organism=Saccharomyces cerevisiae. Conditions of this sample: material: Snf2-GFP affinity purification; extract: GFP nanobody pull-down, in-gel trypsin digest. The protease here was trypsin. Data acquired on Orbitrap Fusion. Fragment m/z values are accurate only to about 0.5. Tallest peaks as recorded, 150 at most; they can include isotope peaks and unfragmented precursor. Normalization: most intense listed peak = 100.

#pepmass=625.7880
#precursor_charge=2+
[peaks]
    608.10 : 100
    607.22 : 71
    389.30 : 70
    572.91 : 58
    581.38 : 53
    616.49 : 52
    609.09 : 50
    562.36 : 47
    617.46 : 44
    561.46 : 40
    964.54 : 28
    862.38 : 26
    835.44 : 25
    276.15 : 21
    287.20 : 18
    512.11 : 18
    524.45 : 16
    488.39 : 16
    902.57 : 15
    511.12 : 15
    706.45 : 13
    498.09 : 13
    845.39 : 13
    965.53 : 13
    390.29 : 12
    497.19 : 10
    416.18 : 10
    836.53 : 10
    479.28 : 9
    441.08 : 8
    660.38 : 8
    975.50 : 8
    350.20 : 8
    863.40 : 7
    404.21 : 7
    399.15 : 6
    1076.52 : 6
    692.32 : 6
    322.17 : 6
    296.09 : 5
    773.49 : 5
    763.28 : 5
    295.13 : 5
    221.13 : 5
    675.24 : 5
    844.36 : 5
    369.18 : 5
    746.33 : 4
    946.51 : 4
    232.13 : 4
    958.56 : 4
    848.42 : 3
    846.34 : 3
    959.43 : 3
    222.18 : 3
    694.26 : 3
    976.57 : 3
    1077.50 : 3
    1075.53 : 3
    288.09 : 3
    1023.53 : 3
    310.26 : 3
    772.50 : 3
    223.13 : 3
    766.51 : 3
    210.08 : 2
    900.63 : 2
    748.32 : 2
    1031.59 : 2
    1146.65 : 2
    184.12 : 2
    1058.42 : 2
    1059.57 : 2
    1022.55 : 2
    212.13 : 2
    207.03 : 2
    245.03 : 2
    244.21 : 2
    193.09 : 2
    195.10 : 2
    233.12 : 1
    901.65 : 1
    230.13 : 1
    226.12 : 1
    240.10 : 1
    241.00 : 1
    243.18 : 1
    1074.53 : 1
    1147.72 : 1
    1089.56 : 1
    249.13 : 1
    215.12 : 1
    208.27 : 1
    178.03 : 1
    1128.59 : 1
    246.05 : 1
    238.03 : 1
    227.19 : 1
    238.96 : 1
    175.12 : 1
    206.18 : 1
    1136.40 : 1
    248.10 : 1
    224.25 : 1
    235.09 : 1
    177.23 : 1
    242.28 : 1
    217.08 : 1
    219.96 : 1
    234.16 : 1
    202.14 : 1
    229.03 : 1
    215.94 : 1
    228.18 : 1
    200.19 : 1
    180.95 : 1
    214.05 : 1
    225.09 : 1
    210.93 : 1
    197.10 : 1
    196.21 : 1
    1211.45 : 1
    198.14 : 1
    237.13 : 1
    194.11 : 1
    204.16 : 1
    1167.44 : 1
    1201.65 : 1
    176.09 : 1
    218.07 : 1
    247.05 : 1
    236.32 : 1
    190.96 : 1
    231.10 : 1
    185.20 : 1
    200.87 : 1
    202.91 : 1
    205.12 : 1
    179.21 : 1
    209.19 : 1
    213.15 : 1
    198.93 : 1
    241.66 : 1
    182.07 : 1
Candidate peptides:
#1 ND(cam)EEM(ox)AVLTR	0.65
Measured neutral mass: 1249.561 Da
Marked peaks: y2 (276.15), y3 (389.30), y4 (488.39), y6 (706.45), y7 (835.44), y8 (964.54), b2 (287.20), b3 (416.18), b5 (692.32), b6 (763.28), b7 (862.38), b8 (975.50), b9 (1076.52), y8-H2O (946.51), b3-NH3 (399.15), b5-NH3 (675.24), b6-NH3 (746.33), b7-H2O (844.36), b7-NH3 (845.39), b8-NH3 (958.56), parent-H2O²⁺ (616.49), y3 isotope (390.29), y7 isotope (836.53), b7-NH3 isotope (846.34), b7 isotope (863.40), y8 isotope (965.53), b8 isotope (976.57), b9 isotope (1077.50)